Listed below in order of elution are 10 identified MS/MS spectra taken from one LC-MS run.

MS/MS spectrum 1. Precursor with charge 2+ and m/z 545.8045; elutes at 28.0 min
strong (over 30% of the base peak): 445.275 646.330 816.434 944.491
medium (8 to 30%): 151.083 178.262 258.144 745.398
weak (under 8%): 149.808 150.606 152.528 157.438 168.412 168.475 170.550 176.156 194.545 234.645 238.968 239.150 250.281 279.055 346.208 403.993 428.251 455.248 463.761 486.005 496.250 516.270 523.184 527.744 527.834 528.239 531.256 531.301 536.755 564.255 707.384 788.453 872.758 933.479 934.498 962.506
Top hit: RVFQDVAQK
P(correct): 0.99
Interpreted peaks: 239.150 b2-17 | 258.144 y2-17 | 346.208 y3 | 428.251 y4-17 | 445.275 y4 | 531.301 b4 | 646.330 b5 | 745.398 b6 | 816.434 b7 | 934.498 y8 | 944.491 b8

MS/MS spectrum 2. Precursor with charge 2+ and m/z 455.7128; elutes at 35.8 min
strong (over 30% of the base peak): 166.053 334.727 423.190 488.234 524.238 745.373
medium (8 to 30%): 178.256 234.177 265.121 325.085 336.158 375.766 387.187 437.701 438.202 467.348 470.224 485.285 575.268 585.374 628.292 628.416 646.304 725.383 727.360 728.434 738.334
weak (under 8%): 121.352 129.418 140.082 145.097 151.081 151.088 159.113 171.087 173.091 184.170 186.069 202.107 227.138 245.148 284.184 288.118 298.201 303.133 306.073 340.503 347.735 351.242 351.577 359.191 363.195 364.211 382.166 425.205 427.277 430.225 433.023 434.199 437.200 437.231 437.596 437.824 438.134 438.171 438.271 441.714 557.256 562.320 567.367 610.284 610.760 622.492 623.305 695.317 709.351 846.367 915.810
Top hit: TADVTSAVM[Oxidation]
P(correct): 0.99
Interpreted peaks: 145.097 a2 | 166.053 y1 | 173.091 b2 | 265.121 y2 | 288.118 b3 | 336.158 y3 | 359.191 a4 | 387.187 b4 | 423.190 y4 | 470.224 b5-18 | 488.234 b5 | 524.238 y5 | 557.256 b6-18 | 575.268 b6 | 623.305 y6 | 628.292 b7-18 | 646.304 b7 | 727.360 b8-18 | 738.334 y7 | 745.373 b8

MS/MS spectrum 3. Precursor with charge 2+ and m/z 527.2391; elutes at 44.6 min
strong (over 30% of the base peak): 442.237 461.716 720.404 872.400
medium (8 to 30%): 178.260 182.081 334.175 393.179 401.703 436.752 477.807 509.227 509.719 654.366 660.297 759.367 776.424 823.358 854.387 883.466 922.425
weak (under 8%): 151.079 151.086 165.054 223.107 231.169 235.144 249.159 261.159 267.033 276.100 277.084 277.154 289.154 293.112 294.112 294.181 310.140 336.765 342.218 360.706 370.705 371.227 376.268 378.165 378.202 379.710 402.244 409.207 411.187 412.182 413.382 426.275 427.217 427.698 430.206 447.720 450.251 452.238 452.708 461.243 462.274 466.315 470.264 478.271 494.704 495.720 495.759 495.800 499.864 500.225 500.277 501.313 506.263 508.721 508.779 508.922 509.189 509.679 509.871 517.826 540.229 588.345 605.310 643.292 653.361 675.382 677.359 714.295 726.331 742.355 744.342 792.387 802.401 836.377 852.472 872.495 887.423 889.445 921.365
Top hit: EPLSSETQY
P(correct): 0.99
Interpreted peaks: 182.081 y1 | 293.112 y2-17 | 310.140 y2 | 393.179 y3-18 | 409.207 b4-18 | 411.187 y3 | 427.217 b4 | 540.229 y4 | 643.292 b6 | 714.295 y6 | 726.331 b7-18 | 744.342 b7 | 854.387 b8-18 | 872.400 b8
Likely co-fragmented peptide: VYDTNPAKF/2 at m/z 527.76, with 294.181 y2 | 378.165 b3 | 462.274 y4 | 677.359 y6 | 792.387 y7 | 889.445 b8

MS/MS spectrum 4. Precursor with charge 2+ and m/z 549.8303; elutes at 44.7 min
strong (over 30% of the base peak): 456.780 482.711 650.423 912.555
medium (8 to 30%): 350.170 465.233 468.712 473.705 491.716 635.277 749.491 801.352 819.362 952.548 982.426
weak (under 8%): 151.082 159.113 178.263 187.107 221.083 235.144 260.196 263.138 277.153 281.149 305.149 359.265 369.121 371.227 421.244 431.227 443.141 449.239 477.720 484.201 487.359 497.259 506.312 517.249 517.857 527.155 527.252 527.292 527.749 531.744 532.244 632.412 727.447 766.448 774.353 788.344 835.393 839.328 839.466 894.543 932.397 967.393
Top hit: SVYVYKVLK
P(correct): 0.99
Interpreted peaks: 159.113 a2 | 187.107 b2 | 235.144 VY-28 internal | 260.196 y2 | 263.138 VY internal | 350.170 b3 | 359.265 y3 | 421.244 a4 | 431.227 b4-18 | 449.239 b4 | 456.780 y7^2 | 487.359 y4 | 506.312 y8^2 | 650.423 y5 | 749.491 y6 | 839.466 b7 | 912.555 y7 | 952.548 b8

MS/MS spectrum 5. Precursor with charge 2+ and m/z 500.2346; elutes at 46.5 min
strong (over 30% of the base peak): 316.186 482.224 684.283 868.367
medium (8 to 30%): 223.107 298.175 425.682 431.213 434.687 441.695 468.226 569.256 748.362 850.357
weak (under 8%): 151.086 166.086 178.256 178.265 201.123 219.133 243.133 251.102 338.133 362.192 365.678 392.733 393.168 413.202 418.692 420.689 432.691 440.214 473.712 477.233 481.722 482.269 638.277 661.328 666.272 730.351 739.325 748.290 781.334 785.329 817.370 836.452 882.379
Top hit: VPNEEDPSL
P(correct): 0.98
Interpreted peaks: 201.123 y2-18 | 219.133 y2 | 298.175 y3-18 | 316.186 y3 | 413.202 y4-18 | 431.213 y4 | 440.214 b4 | 569.256 b5 | 666.272 b6-18 | 684.283 b6 | 781.334 b7 | 785.329 y7-18 | 850.357 b8-18 | 868.367 b8 | 882.379 y8-18

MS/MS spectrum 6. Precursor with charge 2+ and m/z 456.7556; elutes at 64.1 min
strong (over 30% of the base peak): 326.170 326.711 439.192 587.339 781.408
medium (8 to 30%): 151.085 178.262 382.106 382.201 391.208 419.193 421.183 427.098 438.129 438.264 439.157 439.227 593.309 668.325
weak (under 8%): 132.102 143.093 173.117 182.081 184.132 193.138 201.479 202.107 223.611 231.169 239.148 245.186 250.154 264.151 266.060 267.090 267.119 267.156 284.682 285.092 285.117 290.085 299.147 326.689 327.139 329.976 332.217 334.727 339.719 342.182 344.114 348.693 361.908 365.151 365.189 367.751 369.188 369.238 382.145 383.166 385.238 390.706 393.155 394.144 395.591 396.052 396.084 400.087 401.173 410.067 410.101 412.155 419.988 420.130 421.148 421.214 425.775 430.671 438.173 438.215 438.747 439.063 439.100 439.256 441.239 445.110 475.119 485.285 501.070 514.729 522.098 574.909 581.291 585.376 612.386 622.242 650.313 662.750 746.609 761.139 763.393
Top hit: VPEPGTSLL
P(correct): 0.95
Interpreted peaks: 132.102 y1 | 245.186 y2 | 326.170 b3 | 332.217 y3 | 581.291 b6 | 587.339 y6 | 650.313 b7-18 | 668.325 b7 | 763.393 b8-18 | 781.408 b8

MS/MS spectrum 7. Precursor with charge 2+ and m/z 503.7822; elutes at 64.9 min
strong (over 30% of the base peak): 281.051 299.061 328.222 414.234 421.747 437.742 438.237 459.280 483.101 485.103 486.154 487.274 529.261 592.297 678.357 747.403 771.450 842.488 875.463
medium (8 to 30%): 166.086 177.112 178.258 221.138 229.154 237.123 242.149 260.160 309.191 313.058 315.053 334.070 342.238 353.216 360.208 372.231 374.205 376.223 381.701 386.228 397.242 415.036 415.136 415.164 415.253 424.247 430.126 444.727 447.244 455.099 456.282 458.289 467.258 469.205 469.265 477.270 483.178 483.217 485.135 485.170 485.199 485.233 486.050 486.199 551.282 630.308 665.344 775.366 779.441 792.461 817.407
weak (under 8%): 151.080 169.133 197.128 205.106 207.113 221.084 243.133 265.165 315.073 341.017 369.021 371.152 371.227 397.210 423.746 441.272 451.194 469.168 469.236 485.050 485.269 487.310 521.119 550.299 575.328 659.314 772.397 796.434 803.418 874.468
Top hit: LPEPNPVQI
P(correct): 0.90
Interpreted peaks: 242.149 y2-18 | 243.133 y2-17 | 260.160 y2 | 456.282 y4 | 551.282 b5 | 747.403 b7 | 875.463 b8
Likely co-fragmented peptide: VYLTDPQGL/2 at m/z 503.27, with 376.223 b3 | 414.234 y4 | 477.270 b4 | 529.261 y5 | 592.297 b5 | 630.308 y6 | 817.407 b7

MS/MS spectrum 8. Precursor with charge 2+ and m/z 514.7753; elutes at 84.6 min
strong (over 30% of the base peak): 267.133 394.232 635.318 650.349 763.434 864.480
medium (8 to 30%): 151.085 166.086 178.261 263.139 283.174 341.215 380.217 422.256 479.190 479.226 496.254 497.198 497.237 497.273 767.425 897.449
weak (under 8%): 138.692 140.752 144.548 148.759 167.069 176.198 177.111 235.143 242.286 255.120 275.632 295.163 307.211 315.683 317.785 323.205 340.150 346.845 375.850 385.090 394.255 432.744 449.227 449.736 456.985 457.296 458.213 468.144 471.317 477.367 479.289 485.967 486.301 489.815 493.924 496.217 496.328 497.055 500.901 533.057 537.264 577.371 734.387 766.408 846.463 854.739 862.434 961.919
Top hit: VYPAGFVYI
P(correct): 0.90
Interpreted peaks: 235.143 a2 | 263.139 b2 | 295.163 y2 | 394.232 y3 | 635.318 b6 | 734.387 b7 | 766.408 y7 | 897.449 b8
Likely co-fragmented peptide: LPDPNLITF/2 at m/z 515.28, with 166.086 y1 | 267.133 y2 | 380.217 y3 | 537.264 b5 | 650.349 b6 | 763.434 b7 | 864.480 b8

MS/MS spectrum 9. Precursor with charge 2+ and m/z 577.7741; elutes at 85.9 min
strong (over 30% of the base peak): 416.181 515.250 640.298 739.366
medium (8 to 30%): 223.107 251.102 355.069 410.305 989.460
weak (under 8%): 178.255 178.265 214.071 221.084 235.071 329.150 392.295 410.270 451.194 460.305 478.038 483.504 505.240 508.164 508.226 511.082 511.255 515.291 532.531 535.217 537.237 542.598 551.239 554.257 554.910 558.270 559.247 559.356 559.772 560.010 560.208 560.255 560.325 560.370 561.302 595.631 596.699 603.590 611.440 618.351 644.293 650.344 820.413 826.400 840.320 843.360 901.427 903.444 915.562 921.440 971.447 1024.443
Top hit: YYALEVSYF
P(correct): 0.99
Interpreted peaks: 223.107 SY-28 internal | 251.102 SY internal | 329.150 y2 | 416.181 y3 | 511.255 b4 | 515.250 y4 | 640.298 b5 | 644.293 y5 | 739.366 b6 | 826.400 b7 | 971.447 b8-18 | 989.460 b8

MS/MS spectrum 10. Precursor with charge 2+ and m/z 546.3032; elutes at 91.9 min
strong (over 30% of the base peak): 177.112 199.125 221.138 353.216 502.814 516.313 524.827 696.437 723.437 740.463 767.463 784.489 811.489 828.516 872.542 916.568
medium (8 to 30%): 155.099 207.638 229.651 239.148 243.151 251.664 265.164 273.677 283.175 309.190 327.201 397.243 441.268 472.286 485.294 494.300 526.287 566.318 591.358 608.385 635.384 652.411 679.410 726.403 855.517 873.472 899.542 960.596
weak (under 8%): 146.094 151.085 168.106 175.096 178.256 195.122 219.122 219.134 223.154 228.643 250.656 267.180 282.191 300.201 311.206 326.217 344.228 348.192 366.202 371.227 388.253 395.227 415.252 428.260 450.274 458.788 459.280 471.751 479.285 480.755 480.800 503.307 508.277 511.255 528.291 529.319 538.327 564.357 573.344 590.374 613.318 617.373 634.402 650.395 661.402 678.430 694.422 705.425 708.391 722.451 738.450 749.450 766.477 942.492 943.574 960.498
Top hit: LPESVSIFSL
P(correct): 0.90
Interpreted peaks: 219.134 y2 | 348.192 y3-18 | 366.202 y3 | 479.285 y4 | 508.277 b5-18 | 526.287 b5 | 566.318 y5 | 613.318 b6 | 708.391 b7-18 | 726.403 b7 | 873.472 b8 | 942.492 b9-18 | 960.498 b9

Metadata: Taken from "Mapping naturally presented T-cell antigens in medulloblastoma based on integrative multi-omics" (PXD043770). Species: Homo sapiens. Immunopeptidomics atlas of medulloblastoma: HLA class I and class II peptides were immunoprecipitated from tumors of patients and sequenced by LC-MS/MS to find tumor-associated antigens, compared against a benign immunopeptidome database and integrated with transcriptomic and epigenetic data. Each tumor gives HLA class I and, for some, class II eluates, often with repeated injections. Sample conditions: material: brain tumor tissue; clinical group: medulloblastoma; extract: HLA class I immunoprecipitation (W6/32). Prep note: protease digestion skipped. MS/MS on Orbitrap Fusion Lumos, fragmentation by CID.